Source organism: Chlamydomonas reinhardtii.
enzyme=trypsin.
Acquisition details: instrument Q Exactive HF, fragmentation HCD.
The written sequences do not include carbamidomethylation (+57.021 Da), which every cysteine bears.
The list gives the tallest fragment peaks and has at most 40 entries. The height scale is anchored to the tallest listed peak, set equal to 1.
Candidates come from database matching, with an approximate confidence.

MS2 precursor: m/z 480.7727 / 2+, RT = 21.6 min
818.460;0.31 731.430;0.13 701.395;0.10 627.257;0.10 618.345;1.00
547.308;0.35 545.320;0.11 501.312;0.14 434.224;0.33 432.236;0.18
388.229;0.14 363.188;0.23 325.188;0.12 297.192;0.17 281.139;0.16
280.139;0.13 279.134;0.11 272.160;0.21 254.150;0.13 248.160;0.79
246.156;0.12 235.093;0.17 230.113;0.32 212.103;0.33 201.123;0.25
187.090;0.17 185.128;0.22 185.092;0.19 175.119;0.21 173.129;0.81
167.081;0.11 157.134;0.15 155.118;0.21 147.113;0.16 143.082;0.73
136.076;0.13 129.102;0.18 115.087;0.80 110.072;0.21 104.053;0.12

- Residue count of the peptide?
  10 residues.

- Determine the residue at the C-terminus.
  Lysine, written K.

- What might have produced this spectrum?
  AASIALADTK 99%

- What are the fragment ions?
  618.345 is y6; 173.129 is int. SI-28; 115.087 is a2; 248.160 is y2; 143.082 is b2; 547.308 is y5; 212.103 is b3-18; 434.224 is y4; 230.113 is b3; 818.460 is y8; 201.123 is int. SI; 363.188 is y3; 185.128 is int. IA; 272.160 is int. ASI; 129.102 is y1-18; 147.113 is y1; 157.134 is int. IA-28; 254.150 is int. ASI-18; 731.430 is y7; 325.188 is b4-18

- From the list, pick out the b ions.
  b2 and b3.